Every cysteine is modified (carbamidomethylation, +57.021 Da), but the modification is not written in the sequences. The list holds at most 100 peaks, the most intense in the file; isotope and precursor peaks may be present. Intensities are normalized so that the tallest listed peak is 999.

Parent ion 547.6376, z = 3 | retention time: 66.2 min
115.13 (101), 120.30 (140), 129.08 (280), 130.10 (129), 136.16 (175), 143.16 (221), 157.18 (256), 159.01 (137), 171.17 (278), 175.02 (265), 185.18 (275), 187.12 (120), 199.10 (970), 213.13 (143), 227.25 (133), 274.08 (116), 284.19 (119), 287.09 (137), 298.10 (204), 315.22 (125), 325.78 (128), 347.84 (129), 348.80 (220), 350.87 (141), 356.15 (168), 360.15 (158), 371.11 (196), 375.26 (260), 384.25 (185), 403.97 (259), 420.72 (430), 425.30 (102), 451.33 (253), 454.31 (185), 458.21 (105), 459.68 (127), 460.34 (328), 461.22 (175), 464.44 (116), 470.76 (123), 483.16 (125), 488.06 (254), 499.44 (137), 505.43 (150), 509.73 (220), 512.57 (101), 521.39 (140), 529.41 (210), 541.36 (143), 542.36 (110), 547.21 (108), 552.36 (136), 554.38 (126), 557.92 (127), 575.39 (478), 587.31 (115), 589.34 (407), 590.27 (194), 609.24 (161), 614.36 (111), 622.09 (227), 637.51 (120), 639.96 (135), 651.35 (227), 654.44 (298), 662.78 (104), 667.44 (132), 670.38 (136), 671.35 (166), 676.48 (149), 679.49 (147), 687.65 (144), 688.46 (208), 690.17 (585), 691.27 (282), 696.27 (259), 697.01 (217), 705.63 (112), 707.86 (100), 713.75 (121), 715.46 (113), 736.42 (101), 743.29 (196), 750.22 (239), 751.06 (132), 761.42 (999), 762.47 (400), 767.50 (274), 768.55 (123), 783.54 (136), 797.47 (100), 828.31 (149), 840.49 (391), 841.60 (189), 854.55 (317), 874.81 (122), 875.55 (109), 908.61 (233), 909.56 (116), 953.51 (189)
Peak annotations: y1 = 175.02; y3 = 375.26; y5 = 575.39; y6 = 690.17; y7 = 761.42; y14++ = 707.86; b2 = 227.25; b3 = 298.10; b7 = 696.27; b8 = 767.50; b8++ = 384.25; a2 = 199.10; y6 M+1 = 691.27; y7 M+1 = 762.47; b8 M+1 = 768.55
Possible sequences:
  IIAVQGNALADSLAER [near certain, 99%]
Mods: none
Formula: C70H121N21O24
Precursor mass error: +1.0 ppm
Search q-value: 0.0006
Measured neutral mass: 1639.891 Da
Stretches of unproven order: V4-N7, S12-L13, A14-E15

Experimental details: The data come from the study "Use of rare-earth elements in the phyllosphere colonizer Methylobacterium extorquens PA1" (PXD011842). Source organism: Methylorubrum extorquens PA1. Sample conditions: strain: PA1; material: bacterial cells. Peptides were produced with trypsin as the protease. Precursors were fragmented using HCD; instrument: Orbitrap Fusion. Expect fragment mass errors of up to 0.5 m/z.